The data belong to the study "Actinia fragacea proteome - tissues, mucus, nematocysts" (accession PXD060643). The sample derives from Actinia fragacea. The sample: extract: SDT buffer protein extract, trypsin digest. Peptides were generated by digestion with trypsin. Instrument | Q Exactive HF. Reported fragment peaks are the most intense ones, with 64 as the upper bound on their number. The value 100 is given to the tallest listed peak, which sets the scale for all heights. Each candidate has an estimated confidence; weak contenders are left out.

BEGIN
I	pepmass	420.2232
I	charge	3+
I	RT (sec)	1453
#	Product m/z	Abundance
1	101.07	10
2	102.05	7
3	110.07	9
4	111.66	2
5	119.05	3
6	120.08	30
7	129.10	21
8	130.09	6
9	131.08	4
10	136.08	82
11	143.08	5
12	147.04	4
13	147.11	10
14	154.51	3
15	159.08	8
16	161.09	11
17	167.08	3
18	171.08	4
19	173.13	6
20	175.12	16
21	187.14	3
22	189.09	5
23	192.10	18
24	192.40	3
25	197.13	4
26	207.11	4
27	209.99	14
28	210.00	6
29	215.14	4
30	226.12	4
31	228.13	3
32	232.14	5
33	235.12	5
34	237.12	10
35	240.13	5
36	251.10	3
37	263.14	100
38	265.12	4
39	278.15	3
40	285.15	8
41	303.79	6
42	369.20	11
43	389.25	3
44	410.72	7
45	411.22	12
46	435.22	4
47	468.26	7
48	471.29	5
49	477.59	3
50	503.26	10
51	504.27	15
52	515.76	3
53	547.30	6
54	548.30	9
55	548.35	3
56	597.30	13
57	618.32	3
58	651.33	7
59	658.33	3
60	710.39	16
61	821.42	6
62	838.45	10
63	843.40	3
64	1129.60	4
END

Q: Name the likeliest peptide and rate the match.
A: YTGVQLEVHGR [99%]

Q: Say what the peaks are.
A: immonium Y at 136.08, y1 at 175.12, y6 at 710.39, y5 at 597.30, y7-NH3²⁺ at 411.22, y3 at 369.20, a2 at 237.12, immonium Q at 101.07, y7 at 838.45, immonium H at 110.07, y10²⁺ at 548.30, int. GVQ at 285.15, y4 at 468.26, y7-H2O²⁺ at 410.72, immonium E at 102.05, y7-NH3 at 821.42, y2 at 232.14, b2 at 265.12

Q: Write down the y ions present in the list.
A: y1, y2, y3, y4, y5, y6, y7 and y10.

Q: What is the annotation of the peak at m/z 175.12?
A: The signal at m/z 175.12 is annotated y1: the last residue (R), charge 1+.